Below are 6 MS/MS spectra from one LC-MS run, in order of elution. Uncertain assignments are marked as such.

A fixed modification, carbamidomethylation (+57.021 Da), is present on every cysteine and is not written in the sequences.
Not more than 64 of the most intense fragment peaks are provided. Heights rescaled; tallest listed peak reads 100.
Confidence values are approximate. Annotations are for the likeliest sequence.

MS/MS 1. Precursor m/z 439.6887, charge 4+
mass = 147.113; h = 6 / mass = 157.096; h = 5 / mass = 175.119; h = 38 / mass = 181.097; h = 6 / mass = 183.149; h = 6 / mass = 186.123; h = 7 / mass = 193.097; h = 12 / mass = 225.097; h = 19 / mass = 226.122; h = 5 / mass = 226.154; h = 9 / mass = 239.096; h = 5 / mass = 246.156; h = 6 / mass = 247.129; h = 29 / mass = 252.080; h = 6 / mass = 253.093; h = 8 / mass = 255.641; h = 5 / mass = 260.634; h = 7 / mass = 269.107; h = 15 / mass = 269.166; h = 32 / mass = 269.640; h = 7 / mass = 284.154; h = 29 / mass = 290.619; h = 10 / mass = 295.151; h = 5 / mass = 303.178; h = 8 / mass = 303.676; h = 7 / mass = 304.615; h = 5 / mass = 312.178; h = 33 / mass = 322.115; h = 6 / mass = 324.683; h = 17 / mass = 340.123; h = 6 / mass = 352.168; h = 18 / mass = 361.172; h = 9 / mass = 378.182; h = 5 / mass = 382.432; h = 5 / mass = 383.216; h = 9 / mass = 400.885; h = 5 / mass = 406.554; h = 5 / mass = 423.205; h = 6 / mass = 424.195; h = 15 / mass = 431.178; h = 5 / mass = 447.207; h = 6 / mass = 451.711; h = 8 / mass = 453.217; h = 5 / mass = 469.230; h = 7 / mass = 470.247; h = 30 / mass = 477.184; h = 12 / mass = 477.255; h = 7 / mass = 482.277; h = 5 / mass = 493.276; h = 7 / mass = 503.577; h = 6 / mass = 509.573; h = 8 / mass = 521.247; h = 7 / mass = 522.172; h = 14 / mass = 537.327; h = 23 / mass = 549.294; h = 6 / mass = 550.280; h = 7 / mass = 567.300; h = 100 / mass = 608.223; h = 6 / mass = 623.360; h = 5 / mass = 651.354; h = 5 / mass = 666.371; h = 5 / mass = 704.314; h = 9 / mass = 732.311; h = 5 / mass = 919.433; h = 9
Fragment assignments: y1 at 175.119, y2 at 312.178, y4^2 at 269.166, y4 at 537.327, y5-H2O^2 at 324.683, b2 at 269.107, int(HDSH) at 477.184, y8-H3PO4^2 at 469.230, int(HDS) at 340.123, int(HDS-H2O) at 322.115, b5 at 608.223, b5^2 at 304.615, y2-NH3 at 295.151, y5 at 666.371
Putative peptide: MHDSHLSS(+79.97)DEPKHR (55%); alternatively MHDSHLS(+79.97)SDEPKHR (45%)

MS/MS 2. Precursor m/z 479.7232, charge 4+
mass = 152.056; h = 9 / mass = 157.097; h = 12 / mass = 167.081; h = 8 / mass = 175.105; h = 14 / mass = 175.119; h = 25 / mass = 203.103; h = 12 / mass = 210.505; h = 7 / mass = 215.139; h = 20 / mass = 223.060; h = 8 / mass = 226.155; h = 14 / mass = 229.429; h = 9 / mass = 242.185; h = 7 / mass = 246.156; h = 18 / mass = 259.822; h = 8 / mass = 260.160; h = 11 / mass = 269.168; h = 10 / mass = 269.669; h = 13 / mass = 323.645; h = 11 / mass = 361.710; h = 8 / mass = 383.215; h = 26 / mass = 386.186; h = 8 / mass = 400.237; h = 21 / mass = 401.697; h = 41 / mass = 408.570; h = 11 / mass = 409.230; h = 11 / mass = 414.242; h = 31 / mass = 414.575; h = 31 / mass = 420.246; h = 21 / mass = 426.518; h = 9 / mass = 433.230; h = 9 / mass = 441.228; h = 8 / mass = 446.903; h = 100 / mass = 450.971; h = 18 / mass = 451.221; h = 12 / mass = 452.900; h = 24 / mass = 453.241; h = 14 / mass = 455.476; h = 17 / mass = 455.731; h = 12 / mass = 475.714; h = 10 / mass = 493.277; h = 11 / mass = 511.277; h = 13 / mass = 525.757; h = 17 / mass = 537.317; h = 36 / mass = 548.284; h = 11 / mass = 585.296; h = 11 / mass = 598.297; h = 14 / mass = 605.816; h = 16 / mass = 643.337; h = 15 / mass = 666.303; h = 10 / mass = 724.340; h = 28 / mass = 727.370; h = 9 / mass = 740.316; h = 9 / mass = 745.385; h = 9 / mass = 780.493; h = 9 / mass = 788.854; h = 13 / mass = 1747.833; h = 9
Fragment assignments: y13-H3PO4^2 at 724.340, y3 at 383.215, y1 at 175.119, y2 at 246.156, y5 at 598.297, y14-H3PO4^2 at 788.854, y4 at 511.277, y8-H3PO4^2 at 451.221, y6-H2O at 727.370, y6 at 745.385, b4-NH3 at 441.228, b2 at 242.185
Putative peptide: KLESSESRSS(+79.97)FSQHAR (30%); alternatively KLESSESRS(+79.97)SFSQHAR (30%); alternatively KLESS(+79.97)ESRSSFSQHAR (15%); alternatively KLESSES(+79.97)RSSFSQHAR (15%); alternatively none of these (10%)

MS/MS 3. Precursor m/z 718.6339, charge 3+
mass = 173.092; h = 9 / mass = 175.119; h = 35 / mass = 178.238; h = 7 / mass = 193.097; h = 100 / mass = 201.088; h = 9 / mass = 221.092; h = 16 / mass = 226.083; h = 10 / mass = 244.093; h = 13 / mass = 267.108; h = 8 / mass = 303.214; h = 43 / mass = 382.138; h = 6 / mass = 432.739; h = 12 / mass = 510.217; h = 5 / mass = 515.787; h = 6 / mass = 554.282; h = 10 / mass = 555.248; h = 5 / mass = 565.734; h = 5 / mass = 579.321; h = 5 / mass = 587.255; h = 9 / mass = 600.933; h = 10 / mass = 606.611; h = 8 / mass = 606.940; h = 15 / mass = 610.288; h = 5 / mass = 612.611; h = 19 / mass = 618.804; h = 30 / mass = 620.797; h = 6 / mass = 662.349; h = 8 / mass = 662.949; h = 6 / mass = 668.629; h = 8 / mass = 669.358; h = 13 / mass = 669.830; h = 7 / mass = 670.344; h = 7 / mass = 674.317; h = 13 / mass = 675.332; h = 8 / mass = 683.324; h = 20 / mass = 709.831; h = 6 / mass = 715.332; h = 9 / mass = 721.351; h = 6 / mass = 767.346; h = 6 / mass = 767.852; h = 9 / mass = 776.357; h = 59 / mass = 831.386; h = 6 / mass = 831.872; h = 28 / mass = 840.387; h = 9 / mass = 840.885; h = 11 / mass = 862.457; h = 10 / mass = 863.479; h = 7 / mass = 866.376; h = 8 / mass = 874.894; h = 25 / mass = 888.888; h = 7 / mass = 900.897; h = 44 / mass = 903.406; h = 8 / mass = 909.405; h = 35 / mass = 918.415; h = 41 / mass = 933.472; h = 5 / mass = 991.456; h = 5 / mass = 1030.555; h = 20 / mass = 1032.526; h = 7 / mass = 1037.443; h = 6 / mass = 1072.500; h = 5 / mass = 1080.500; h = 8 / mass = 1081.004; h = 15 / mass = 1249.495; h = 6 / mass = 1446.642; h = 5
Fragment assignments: a2 at 193.097, y12^2 at 776.357, y2 at 303.214, y15-H3PO4^2 at 918.415, y1 at 175.119, y9^2 at 618.804, y13-NH3^2 at 831.872, y14-H3PO4^2 at 874.894, y10^2 at 683.324, b2 at 221.092, int(QD) at 244.093, y10-H2O^2 at 674.317, y6^2 at 432.739, y13^2 13C at 840.885, y8^2 at 554.282, y12-H2O^2 13C at 767.852, y13^2 at 840.387, int(AE) at 201.088, int(AE-CO) at 173.092, y12-H2O^2 at 767.346, y11-H2O^2 at 709.831, y13-H2O^2 at 831.386, y4 at 579.321, y9-NH3^2 at 610.288
Putative peptide: GYSS(+79.97)QDAEEQDREFEKR (95%)

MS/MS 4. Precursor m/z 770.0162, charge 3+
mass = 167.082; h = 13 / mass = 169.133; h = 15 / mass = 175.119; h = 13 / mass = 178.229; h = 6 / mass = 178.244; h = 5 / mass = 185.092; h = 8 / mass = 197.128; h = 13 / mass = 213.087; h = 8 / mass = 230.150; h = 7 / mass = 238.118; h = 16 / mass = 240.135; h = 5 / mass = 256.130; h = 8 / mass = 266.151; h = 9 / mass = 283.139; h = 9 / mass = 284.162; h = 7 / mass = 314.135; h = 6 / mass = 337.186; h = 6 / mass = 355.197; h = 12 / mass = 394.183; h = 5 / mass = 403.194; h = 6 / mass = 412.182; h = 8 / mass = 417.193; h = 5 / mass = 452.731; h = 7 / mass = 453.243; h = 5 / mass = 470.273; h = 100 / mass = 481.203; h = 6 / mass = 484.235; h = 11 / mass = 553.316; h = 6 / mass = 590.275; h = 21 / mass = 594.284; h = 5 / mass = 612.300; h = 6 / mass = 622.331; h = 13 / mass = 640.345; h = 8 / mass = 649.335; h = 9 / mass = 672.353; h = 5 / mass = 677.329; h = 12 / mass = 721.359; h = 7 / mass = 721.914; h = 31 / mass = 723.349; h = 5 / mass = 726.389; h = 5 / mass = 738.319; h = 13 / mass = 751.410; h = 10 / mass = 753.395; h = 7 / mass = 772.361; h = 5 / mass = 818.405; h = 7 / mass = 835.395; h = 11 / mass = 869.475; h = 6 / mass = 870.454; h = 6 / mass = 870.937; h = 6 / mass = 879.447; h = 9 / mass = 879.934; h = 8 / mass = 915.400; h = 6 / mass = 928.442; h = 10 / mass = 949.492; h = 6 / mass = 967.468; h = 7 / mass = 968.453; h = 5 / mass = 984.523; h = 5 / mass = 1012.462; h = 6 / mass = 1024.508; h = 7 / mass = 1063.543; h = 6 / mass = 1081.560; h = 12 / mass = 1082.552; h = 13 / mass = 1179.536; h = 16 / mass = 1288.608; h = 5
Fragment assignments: y4 at 470.273, y10^2 at 590.275, int(PSA-H2O) at 238.118, y10 at 1179.536, a2 at 169.133, b2 at 197.128, y1 at 175.119, int(PS-H2O) at 167.082, y6 at 738.319, b4 at 355.197, y10-H3PO4 at 1081.560, b9-H3PO4 at 835.395, y8^2 at 484.235, y17-H3PO4^2 at 928.442, b3-H2O at 266.151, int(PGQ) at 283.139, y6-H3PO4 at 640.345, int(PSA) at 256.130, int(PS) at 185.092, int(PD) at 213.087, int(PGQE) at 412.182, y8 at 967.468, int(TK) at 230.150, b3 at 284.162, int(PDT) at 314.135, b4-H2O at 337.186, y4-NH3 at 453.243
Putative peptide: VPSAPGQES(+79.97)PVPDTKST(+79.97)PPTR (75%); alternatively VPSAPGQES(+79.97)PVPDTKS(+79.97)TPPTR (20%)

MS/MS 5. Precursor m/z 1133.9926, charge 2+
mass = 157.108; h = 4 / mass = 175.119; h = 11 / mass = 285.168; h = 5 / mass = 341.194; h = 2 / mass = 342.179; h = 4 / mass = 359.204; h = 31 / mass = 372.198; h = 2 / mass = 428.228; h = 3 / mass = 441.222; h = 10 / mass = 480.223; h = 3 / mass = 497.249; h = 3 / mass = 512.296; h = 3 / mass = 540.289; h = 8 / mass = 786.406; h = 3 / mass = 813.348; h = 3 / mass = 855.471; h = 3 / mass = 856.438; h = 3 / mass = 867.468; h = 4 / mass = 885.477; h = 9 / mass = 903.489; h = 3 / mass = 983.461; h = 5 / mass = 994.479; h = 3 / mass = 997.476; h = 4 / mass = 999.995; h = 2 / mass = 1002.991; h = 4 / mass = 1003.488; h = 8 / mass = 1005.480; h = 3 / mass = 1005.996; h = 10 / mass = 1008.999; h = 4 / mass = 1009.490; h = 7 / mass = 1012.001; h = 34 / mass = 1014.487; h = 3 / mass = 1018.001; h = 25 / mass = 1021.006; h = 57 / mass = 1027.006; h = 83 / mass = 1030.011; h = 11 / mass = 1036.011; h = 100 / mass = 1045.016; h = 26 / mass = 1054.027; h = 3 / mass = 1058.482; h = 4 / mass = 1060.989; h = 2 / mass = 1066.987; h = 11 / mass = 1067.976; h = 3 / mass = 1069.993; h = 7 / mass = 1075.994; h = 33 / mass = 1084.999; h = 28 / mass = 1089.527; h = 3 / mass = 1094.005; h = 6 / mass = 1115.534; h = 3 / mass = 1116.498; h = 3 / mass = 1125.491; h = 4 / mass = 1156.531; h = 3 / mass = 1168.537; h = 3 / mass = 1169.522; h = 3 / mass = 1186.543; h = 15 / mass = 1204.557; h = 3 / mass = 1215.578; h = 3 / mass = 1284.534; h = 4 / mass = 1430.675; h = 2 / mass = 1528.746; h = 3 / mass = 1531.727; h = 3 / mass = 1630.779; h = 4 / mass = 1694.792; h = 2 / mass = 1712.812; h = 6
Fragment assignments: y3 at 359.204, precursor-H3PO4^2 at 1084.999, b11-H3PO4 at 1186.543, y1 at 175.119, b4-H3PO4 at 441.222, y9-H3PO4 at 885.477, b5-H3PO4 at 540.289, b2 at 285.168, y9 at 983.461, y3-NH3 at 342.179, b11 at 1284.534, y1-H2O at 157.108, y16-H3PO4 at 1630.779, precursor-NH3^2 at 1125.491, y4-H3PO4 at 428.228, b8-H3PO4 at 856.438, y15-H3PO4 at 1531.727, y8-H3PO4 at 786.406, y7 at 813.348, y12-H3PO4 at 1215.578, b3 at 372.198, y14-H3PO4 at 1430.675, y3-H2O at 341.194
Putative peptide: RQSS(+79.97)VTSQSQDVASLSS(+79.97)PSR (85%); alternatively RQS(+79.97)SVTSQSQDVASLSS(+79.97)PSR (5%)

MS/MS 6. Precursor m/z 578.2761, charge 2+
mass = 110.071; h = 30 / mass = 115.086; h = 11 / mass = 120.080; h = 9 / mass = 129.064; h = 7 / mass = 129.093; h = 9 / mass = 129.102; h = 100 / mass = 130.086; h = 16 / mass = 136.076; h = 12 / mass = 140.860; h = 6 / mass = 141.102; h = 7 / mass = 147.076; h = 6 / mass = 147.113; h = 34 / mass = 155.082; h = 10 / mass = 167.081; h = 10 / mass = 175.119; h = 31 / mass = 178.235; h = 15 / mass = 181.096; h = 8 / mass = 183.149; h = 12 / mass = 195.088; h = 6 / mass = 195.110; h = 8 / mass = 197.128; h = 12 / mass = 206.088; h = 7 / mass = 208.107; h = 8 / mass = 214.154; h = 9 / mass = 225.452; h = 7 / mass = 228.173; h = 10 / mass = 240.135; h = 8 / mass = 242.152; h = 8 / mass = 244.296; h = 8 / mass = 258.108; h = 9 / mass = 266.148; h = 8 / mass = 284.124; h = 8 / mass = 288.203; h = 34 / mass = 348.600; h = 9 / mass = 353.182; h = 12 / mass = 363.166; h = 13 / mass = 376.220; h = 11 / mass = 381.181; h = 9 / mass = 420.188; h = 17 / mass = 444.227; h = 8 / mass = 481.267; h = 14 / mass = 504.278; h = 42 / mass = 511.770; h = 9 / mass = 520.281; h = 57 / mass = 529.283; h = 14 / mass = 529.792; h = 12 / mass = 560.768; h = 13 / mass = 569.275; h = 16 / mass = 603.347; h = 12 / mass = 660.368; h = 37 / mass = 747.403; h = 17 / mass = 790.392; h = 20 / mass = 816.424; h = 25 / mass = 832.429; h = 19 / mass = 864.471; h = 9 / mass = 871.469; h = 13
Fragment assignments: y4 at 504.278, y6 at 660.368, y2 at 288.203, y1 at 175.119, y8-H3PO4 at 816.424, y7 at 747.403, precursor-H2O^2 at 569.275, precursor-H3PO4^2 at 529.283, y5 at 603.347, a2 at 214.154, b2 at 242.152
Putative peptide: QLS(+79.97)SGVSEIR (98%)

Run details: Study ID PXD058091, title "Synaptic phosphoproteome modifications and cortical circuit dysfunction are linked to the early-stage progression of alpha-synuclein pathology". Sample origin: Mus musculus. Sample conditions: strain: C57; material: sensorimotor cortex homogenate; treatment: monomeric alpha-synuclein (control); time: 3 months post-injection; extract: phosphopeptide enrichment (PolyMAC). Proteins were proteolysed with trypsin. Measured on Orbitrap Fusion Lumos (HCD).